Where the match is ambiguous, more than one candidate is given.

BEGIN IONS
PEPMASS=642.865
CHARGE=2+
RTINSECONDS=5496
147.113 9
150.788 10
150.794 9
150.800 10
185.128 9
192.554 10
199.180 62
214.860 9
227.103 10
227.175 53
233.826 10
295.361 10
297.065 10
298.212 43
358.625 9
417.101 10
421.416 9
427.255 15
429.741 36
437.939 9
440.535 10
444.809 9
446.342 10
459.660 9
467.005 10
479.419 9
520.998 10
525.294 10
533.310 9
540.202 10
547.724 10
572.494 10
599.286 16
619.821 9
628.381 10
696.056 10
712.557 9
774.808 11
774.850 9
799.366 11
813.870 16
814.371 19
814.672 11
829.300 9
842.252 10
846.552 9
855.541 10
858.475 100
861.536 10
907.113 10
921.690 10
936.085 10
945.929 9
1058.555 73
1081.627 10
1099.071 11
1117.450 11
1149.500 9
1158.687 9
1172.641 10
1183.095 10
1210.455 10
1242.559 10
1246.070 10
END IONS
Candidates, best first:
1. ILAEPEVMAAIK [0.90]
Monoisotopic mass: 1283.7159 Da
Explained intensity: 45%
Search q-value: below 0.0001
Observed mass: 1283.715 Da
Order taken from the database: P5-V7, M8-I11
Ions assigned: y1 = 147.113 | int. LA = 185.128 | a2 = 199.180 | int. EP = 227.103 | b2 = 227.175 | b3 = 298.212 | b4 = 427.255 | y8++ = 429.741 | y5 = 533.310 | int. PEVMAA = 599.286 | y8 = 858.475 | y10 = 1058.555

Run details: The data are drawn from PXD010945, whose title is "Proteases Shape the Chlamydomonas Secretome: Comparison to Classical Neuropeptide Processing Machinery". Biological source: Chlamydomonas reinhardtii. Experimental condition: material: soluble secretome of mating gametes; extract: SDS-PAGE gel slice, tryptic digest. The proteins were cleaved with trypsin. Analysis was carried out on Orbitrap Fusion.